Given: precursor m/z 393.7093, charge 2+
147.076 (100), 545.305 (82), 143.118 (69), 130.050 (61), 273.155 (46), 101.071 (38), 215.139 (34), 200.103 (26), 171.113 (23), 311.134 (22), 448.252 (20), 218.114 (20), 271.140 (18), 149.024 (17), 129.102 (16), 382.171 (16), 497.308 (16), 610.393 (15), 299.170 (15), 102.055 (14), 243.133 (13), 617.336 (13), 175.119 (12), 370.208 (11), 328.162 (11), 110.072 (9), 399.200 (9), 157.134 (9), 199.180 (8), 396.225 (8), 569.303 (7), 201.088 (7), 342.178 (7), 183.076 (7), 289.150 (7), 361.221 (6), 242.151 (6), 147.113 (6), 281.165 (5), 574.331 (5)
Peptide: GLQAQAAQ (0.99)
Mods: none; Chemical formula: C32H55N11O12; Mass error: +1.1 ppm; Source protein: Small ribosomal subunit protein bS20 (rpsT, Q2T0K8); Taxon: Burkholderia thailandensis; Neutral mass: 785.404 Da; Residues the ladder does not order: G1-L2
What each peak is: 101.071: Q immonium | 130.050: y1-NH3 | 143.118: a2 | 147.076: y1 | 171.113: b2 | 200.103: y2-H2O | 201.088: y2-NH3 | 218.114: y2 | 271.140: y3-H2O | 289.150: y3 | 299.170: b3 | 328.162: int. QAQ | 342.178: int. AQAA | 370.208: b4 | 399.200: y4-H2O | 569.303: b6

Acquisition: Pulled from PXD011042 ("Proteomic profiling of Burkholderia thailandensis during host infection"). The study covers Homo sapiens and Burkholderia thailandensis. Sample conditions: extract: total lysate (input); fraction: gel band 9. The digest was prepared with trypsin. Spectra were acquired on Q Exactive.